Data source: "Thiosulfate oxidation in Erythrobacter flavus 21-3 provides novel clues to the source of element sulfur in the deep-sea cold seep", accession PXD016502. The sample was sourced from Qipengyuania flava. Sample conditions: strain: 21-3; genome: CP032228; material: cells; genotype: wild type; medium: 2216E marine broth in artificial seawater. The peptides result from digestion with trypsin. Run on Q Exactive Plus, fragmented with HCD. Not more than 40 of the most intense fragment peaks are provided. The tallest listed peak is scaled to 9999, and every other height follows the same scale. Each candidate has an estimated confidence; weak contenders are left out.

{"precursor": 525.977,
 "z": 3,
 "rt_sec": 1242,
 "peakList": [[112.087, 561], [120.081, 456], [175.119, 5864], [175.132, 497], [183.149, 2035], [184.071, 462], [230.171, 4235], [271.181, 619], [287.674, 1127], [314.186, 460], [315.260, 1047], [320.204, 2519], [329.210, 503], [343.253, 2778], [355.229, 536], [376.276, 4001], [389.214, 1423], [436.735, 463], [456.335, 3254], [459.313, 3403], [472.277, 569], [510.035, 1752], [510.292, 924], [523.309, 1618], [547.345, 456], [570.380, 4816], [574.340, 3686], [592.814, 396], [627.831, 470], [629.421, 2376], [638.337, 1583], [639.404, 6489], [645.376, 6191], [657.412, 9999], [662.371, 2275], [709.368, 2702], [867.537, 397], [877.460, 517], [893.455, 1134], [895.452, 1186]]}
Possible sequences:
1) [+229.1629]-LINSPIADM[+15.9949]K[+229.1629] [99%]
Modifications: a TMT 6/10/11-plex tag on the N-terminus, oxidation on M9 and a TMT 6/10/11-plex tag on K10
Formula: C64[13C]8H124N14[15N]2O20S
Theoretical neutral mass: 1574.9108 Da
Share of listed intensity explained: 68%
Bond coverage: 8 of 9
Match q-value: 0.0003
From protein: Probable cytosol aminopeptidase (pepA, A0A5P6NDS8)
Position in protein: 411-420
Measured neutral mass: 1574.909 Da
Order taken from the database: P5-I6
Interpreted peaks:
y1: 376.276
y2: 523.309
y3: 638.337
y4: 709.368
b1: 343.253
b2: 456.335
b3: 570.380
b4: 657.412
y2-CH4SO: 459.313
y3-CH4SO: 574.340
y4-CH4SO: 645.376
b4-H2O: 639.404
a1: 315.260
a4: 629.421
intact tag: 230.171